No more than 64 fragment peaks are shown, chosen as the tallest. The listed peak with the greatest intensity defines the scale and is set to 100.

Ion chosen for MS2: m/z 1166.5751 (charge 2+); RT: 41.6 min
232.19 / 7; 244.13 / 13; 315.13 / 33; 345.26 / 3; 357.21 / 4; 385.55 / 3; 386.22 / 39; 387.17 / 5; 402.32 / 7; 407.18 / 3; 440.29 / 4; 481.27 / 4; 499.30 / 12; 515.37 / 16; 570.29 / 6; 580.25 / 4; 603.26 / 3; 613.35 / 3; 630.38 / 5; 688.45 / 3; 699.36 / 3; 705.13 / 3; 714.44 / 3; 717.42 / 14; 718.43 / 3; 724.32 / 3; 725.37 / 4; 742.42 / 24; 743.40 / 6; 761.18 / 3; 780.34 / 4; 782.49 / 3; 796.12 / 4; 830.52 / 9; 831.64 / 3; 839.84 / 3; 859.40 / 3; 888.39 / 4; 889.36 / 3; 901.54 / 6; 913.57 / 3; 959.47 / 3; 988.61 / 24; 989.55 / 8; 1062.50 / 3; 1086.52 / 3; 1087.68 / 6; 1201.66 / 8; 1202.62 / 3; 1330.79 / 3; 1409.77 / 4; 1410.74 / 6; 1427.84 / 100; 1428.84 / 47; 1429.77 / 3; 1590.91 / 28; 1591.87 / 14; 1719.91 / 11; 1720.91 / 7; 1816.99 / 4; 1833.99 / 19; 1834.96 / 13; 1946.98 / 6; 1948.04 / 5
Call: (+43.01)-EAAALNEYPENVSALSDLGIGR, probability 0.90
PTMs: carbamylation on the N-terminus
Calculated mass: 2331.1343 Da
Mass error: +0.6 ppm
Share of listed intensity explained: 88%
Backbone bonds with an ion: 19 of 21
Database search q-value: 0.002
Fragment matches:
232.19 / 7 <y(2)>; 244.13 / 13 <b(2)>; 315.13 / 33 <b(3)>; 345.26 / 3 <y(3)>; 357.21 / 4 <unassigned>; 385.55 / 3 <unassigned>; 386.22 / 39 <b(4)>; 387.17 / 5 <b(4) M+1>; 402.32 / 7 <y(4)>; 407.18 / 3 <unassigned>; 440.29 / 4 <unassigned>; 481.27 / 4 <b(5)-18>; 499.30 / 12 <b(5)>; 515.37 / 16 <y(5)>; 570.29 / 6 <unassigned>; 580.25 / 4 <unassigned>; 603.26 / 3 <unassigned>; 613.35 / 3 <unassigned>; 630.38 / 5 <y(6)>; 688.45 / 3 <unassigned>; 699.36 / 3 <y(7)-18>; 705.13 / 3 <unassigned>; 714.44 / 3 <unassigned>; 717.42 / 14 <y(7)>; 718.43 / 3 <y(7) M+1>; 724.32 / 3 <b(7)-18>; 725.37 / 4 <b(7)-17>; 742.42 / 24 <b(7)>; 743.40 / 6 <b(7) M+1>; 761.18 / 3 <unassigned>; 780.34 / 4 <unassigned>; 782.49 / 3 <unassigned>; 796.12 / 4 <y(15)^2>; 830.52 / 9 <y(8)>; 831.64 / 3 <y(8) M+1>; 839.84 / 3 <unassigned>; 859.40 / 3 <unassigned>; 888.39 / 4 <b(8)-17>; 889.36 / 3 <unassigned>; 901.54 / 6 <y(9)>; 913.57 / 3 <unassigned>; 959.47 / 3 <unassigned>; 988.61 / 24 <y(10)>; 989.55 / 8 <y(10) M+1>; 1062.50 / 3 <unassigned>; 1086.52 / 3 <unassigned>; 1087.68 / 6 <y(11)>; 1201.66 / 8 <y(12)>; 1202.62 / 3 <y(12) M+1>; 1330.79 / 3 <y(13)>; 1409.77 / 4 <y(14)-18>; 1410.74 / 6 <y(14)-17>; 1427.84 / 100 <y(14)>; 1428.84 / 47 <y(14) M+1>; 1429.77 / 3 <unassigned>; 1590.91 / 28 <y(15)>; 1591.87 / 14 <y(15) M+1>; 1719.91 / 11 <y(16)>; 1720.91 / 7 <y(16) M+1>; 1816.99 / 4 <y(17)-17>; 1833.99 / 19 <y(17)>; 1834.96 / 13 <y(17) M+1>; 1946.98 / 6 <y(18)>; 1948.04 / 5 <y(18) M+1>

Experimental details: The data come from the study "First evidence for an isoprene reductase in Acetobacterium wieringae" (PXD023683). The sample: organism: enrichment culture (Acetobacterium wieringae and Comamonas sp.); material: cells; medium: H2/bicarbonate minimal medium; treatment: no isoprene; time: 10 days. Enzyme used for proteolysis: trypsin. The peptide ions were fragmented by HCD; the mass spectrometer was Orbitrap Fusion Lumos. MS2 resolution: low (0.5 m/z tolerance).